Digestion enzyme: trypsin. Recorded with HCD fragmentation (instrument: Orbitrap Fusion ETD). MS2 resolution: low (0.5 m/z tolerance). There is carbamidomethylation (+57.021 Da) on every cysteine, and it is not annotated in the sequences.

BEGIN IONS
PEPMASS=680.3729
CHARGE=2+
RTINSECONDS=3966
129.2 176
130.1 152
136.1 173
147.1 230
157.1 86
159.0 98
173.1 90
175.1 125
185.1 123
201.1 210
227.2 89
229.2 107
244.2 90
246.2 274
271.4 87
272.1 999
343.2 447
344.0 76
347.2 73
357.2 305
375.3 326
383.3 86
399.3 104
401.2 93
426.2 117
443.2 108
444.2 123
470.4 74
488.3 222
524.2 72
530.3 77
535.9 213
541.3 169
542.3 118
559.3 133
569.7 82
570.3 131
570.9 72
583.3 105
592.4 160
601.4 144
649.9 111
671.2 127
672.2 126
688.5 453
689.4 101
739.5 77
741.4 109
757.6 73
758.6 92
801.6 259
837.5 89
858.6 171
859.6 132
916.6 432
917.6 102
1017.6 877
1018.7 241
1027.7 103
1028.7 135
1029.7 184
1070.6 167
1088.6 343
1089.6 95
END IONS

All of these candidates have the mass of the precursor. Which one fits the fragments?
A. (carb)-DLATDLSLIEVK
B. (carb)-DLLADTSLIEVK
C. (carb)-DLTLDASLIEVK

Candidate A.

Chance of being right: 0.90
Explained peaks:
272.1 b2
1017.6 y9
688.5 y6
343.2 b3
916.6 y8
1088.6 y10
375.3 y3
357.2 y3-18
246.2 y2
801.6 y7
1018.7 y9 iso1
147.1 y1
488.3 y4
129.2 y1-18
541.3 b5-18
1070.6 y10-18
601.4 y5
559.3 b5
444.2 b4
426.2 b4-18
741.4 b7-18
229.2 y2-17
917.6 y8 iso1
689.4 y6 iso1
159.0 b1
1089.6 y10 iso1
244.2 a2
470.4 y4-18